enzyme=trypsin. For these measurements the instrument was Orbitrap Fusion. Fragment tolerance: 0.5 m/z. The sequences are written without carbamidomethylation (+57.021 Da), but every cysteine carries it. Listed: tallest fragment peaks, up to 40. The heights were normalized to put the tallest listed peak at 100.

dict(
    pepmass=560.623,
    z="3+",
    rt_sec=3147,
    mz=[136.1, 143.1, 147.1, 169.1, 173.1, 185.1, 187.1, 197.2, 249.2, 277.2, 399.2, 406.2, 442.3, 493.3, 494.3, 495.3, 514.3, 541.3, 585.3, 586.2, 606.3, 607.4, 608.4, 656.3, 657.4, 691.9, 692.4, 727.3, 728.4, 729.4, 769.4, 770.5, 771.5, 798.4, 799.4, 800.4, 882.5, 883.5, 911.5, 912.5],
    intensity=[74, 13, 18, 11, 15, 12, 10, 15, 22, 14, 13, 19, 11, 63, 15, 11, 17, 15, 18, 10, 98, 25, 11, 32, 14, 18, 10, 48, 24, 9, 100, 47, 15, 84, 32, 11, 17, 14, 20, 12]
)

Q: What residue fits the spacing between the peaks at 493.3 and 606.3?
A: The peaks are 113.0 apart, matching leucine or isoleucine (L/I) with residue mass 113.1.

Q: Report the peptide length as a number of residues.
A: The peptide has 16 residues.

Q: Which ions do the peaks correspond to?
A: immonium Y (136.1); y1 (147.1); a2 (185.1); y3 (406.2); y4 (493.3); y4 13C (494.3); b5 (514.3); b6 (585.3); y5 (606.3); y5 13C (607.4); b7 (656.3); b7 13C (657.4); b8 (727.3); b8 13C (728.4); y6 (769.4); y6 13C (770.5); b9 (798.4); b9 13C (799.4); y7 (882.5); b10 (911.5); b10 13C (912.5)

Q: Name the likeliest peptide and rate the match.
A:
* DPMGLAAAALYLSCVK (prob. 99%)

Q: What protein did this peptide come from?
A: Transcription initiation factor IIB (tfb, A9A511), residues 252 to 267.

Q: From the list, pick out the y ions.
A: y1, y3, y4, y5, y6 and y7.

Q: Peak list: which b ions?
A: b5, b6, b7, b8, b9 and b10.

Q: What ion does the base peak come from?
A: mz=769.4; ion=y6; description=the last 6 residues (YLSCVK), charge 1+